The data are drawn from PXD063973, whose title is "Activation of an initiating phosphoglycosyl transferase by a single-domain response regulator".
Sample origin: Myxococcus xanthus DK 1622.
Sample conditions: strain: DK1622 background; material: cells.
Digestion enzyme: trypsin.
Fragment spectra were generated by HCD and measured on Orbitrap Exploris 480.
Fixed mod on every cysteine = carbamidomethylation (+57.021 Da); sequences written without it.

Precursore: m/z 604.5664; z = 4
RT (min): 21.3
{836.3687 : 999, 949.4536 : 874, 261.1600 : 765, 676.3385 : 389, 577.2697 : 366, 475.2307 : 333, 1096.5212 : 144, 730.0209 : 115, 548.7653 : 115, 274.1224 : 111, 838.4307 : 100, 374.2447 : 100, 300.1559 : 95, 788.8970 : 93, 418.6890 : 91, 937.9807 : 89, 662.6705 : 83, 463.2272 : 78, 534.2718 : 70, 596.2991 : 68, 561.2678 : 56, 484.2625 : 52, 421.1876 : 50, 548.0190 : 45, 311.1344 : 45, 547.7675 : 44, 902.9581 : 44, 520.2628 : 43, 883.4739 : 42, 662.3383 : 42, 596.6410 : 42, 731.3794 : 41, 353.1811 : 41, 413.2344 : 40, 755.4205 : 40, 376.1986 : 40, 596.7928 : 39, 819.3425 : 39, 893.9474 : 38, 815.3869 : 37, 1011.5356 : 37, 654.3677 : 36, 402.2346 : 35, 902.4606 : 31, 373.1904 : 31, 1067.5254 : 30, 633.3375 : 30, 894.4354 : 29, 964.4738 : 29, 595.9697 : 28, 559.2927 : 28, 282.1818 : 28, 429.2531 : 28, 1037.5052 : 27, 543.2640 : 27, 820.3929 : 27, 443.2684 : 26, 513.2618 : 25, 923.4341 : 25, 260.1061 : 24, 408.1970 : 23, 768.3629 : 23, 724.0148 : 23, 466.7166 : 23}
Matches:
1) VAELQAQVDAEHLQGATGIAHTR - very likely, 90%
Modifications: none
Formula: C102H167N33O35
Calculated monoisotopic mass: 2414.2302 Da
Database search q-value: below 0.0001
Source protein: Glutamine--fructose-6-phosphate aminotransferase [isomerizing] (glmS, Q1DF02)
Taxon: Myxococcus xanthus
Order not fixed by the main ion series: V1-E3, A10-L13, G15-A16, G18-I19, A20-R23
Peak identities: 300.1559 [b3]; 413.2344 [b4]; 484.2625 [y4]; 559.2927 [y16+++]; 654.3677 [y6]; 731.3794 [y14++]; 755.4205 [y7]; 788.8970 [y15++]; 838.4307 [y16++]; 883.4739 [y9]; 893.9474 [y17-NH3++]; 902.4606 [y17++]; 902.9581 [y17++ M+1]; 937.9807 [y18++]; 1011.5356 [y10]